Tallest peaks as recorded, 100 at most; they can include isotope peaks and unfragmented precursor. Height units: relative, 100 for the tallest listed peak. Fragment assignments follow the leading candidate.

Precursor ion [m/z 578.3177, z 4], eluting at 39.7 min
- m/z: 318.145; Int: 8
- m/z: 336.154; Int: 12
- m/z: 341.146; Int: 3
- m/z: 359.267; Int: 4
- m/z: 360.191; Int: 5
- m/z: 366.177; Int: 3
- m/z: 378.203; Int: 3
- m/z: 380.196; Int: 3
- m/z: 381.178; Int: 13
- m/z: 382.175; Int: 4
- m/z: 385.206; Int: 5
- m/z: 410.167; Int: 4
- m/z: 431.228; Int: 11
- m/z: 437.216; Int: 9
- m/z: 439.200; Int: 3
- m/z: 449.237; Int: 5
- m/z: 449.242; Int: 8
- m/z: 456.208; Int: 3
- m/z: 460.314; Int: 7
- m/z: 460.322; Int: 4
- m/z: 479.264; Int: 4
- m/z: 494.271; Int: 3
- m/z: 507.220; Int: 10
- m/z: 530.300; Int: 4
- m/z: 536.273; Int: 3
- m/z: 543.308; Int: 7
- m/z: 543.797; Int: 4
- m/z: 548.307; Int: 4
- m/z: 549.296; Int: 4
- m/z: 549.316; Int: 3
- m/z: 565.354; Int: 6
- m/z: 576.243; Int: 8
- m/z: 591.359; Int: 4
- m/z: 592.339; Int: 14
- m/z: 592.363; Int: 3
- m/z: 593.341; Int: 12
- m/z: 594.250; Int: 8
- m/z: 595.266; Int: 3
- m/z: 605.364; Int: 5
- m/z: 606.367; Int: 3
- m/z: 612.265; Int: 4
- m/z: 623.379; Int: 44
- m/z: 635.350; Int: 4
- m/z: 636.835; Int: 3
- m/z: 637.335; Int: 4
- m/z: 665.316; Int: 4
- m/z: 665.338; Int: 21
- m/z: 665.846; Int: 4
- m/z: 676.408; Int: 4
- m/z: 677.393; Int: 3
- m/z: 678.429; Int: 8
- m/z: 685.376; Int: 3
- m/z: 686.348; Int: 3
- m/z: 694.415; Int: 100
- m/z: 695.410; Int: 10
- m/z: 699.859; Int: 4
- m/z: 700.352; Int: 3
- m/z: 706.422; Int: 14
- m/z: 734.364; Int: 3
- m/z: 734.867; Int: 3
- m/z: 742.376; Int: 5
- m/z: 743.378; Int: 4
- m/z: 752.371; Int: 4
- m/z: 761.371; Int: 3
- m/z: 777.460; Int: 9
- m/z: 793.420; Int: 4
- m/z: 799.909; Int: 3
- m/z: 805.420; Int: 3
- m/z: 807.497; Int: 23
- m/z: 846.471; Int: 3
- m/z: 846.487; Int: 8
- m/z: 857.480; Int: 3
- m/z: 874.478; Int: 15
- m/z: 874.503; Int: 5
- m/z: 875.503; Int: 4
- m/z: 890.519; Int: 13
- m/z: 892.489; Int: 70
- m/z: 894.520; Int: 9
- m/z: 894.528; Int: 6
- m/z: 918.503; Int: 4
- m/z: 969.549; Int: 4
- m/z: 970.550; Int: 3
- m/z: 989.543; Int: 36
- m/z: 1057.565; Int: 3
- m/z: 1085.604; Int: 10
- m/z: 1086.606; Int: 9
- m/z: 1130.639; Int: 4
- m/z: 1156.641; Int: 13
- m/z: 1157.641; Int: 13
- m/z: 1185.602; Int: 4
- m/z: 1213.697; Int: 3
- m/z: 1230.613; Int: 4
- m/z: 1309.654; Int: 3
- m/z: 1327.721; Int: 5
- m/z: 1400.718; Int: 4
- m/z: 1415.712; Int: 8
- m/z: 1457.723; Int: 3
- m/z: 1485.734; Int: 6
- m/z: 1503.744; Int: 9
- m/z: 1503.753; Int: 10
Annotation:
  359.267 y3
  460.314 y4
  623.379 y5
  694.415 y6
  807.497 y7
  894.528 y8
  706.422 b6
  777.460 b7
  892.489 b8
  989.543 b9
  543.797 b10^2+
  1157.641 b11
  636.835 b12^2+
  665.338 b13^2+
  1503.744 b15
  752.371 b15^2+
  605.364 y5-18
  676.408 y6-18
  677.393 y6-17
  874.478 b8-18
  699.859 b14-18^2+
  700.352 b14-17^2+
  1485.734 b15-18
  799.909 b16-18^2+
  678.429 a6
  318.145 int(AYT-18)
  336.154 int(AYT)
  341.146 int(PADG)
  360.191 int(YTL-18)
  366.177 int(VQ(+0.98)H)
  378.203 int(YTL)
  380.196 int(Q(+0.98)HI)
  381.178 int(AN(+0.98)PP)
  437.216 int(HIAN(+0.98))
  449.237 int(IAYT)
  479.264 int(VQ(+0.98)HI)
  494.271 int(KVQ(+0.98)H)
  606.367 y5-18 isotope
  637.335 b12^2+ isotope
  665.846 b13^2+ isotope
Peptide: VKVQ(+0.98)HIAN(+0.98)PPADGSSIAYTLVK (0.90)
Chemical formula: C104H168N26O33
Monoisotopic mass: 2309.2267 Da
Precursor error: +6.5 ppm
Matched intensity: 60%
Bond coverage: 14 of 21
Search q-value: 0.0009
Order taken from the database: V1-I6, L20-K22

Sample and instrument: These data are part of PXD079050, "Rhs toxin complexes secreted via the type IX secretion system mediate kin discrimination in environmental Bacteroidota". Sample origin: Chryseobacterium nematophagum. enzyme=trypsin. The instrument used was timsTOF HT.